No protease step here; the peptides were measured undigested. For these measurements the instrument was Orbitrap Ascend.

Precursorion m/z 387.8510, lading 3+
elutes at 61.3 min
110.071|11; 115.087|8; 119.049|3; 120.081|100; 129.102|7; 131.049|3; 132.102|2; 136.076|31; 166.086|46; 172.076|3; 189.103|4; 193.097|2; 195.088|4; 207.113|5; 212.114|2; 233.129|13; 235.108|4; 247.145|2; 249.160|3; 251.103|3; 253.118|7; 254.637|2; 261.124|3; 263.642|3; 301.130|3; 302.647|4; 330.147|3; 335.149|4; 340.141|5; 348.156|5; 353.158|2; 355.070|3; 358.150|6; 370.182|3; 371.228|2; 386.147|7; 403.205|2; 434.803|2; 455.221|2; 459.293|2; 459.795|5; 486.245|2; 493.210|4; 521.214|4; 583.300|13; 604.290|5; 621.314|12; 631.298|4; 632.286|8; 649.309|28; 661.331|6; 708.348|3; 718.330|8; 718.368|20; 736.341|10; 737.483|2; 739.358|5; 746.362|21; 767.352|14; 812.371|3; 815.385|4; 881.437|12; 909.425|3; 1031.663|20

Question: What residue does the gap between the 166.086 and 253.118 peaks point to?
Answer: That is a gap of 87.032, so it matches serine (S) (residue mass 87.032).

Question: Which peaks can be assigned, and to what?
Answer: y1 (166.086) | y2 (253.118) | b4 (486.245) | b5 (649.309) | b6 (746.362) | b7 (909.425) | b7(2+) (455.221) | y2-H2O (235.108) | b5-H2O (631.298) | b5-NH3 (632.286) | a5 (621.314) | a6 (718.368) | int HG (195.088) | int YP-CO (233.129) | int YS (251.103) | int YP (261.124) | int YH (301.130) | int PYS-H2O (330.147) | int PYS (348.156) | int YHG (358.150) | int YHGY (521.214) | immonium H (110.071) | immonium F (120.081) | immonium Y (136.076)

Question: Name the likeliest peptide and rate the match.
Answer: KYHGYPYSF
Match probability: 99%

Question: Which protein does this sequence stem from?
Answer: Dolichyl-diphosphooligosaccharide--protein glycosyltransferase subunit MAGT1 (MAGT1, Q9H0U3), residues 324 to 332.